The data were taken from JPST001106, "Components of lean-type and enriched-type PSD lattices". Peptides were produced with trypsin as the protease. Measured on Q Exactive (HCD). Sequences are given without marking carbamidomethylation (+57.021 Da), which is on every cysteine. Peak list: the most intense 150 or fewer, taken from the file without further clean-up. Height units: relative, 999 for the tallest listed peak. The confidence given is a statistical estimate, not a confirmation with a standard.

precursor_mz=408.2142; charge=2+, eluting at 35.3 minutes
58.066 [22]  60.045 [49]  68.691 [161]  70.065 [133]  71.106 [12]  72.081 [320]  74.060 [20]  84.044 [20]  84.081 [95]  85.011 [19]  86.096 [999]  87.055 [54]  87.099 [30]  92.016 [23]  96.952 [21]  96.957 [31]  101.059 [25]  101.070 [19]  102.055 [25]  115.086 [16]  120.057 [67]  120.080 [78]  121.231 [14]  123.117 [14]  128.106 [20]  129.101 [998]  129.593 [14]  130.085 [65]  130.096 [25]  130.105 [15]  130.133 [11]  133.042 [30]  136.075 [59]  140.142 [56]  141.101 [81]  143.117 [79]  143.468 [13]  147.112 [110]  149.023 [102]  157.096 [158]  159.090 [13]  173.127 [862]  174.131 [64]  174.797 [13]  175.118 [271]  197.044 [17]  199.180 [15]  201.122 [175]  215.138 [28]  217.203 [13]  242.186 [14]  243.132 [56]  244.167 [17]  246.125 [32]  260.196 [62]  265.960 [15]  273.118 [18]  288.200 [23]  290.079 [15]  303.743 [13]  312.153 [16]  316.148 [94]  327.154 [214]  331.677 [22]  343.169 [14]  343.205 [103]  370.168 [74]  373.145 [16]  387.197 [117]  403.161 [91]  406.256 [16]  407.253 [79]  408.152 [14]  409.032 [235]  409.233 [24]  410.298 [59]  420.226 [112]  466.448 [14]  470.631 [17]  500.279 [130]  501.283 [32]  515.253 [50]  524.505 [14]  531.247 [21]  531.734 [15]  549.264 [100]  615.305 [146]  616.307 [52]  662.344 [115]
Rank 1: SLDLPDR
Probability correct: 80%
Fragment ions: 60.045 = a1, 70.065 = imm. P, 86.096 = imm. L/I, 87.099 = imm. L/I+i, 173.127 = a2, 174.131 = a2+i, 175.118 = y1, 201.122 = b2, 273.118 = y2-NH3, 316.148 = b3, 370.168 = y3-NH3, 387.197 = y3, 500.279 = y4, 501.283 = y4+i, 615.305 = y5, 616.307 = y5+i